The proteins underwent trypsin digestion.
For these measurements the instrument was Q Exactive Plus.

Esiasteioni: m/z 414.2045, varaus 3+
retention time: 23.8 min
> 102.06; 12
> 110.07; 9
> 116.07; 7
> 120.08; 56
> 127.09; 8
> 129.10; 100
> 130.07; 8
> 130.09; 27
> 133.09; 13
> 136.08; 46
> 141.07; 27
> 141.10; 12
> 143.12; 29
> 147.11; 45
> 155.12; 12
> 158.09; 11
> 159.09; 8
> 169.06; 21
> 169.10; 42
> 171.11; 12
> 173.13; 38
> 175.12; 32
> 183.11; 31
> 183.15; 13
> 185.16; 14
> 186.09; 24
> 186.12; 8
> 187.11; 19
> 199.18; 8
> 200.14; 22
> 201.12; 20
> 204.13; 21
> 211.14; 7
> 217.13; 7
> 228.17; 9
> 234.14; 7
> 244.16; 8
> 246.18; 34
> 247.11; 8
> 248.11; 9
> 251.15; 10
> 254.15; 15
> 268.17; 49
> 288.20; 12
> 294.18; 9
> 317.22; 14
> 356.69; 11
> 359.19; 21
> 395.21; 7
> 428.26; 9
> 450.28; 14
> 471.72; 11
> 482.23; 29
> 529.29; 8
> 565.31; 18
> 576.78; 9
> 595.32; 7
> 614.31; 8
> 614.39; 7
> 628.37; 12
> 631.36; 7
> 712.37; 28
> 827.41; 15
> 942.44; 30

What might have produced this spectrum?
ANLN[Deamidated]DFDRFK
Estimated confidence: confident

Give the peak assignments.
120.08  Imm-F
129.10  y1-H2O+
130.09  y1-NH3+
147.11  y1+
158.09  a2+
169.06  b2-NH3+
186.09  b2+
217.13  y3-NH3++
294.18  y2+
356.69  y5++
450.28  y3+
471.72  y7++
565.31  y4+
576.78  y9-NH3++
712.37  y5+
827.41  y6+
942.44  y7+

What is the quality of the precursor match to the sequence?
Theoretical m/z = 414.2034, thus error = +2.6 ppm.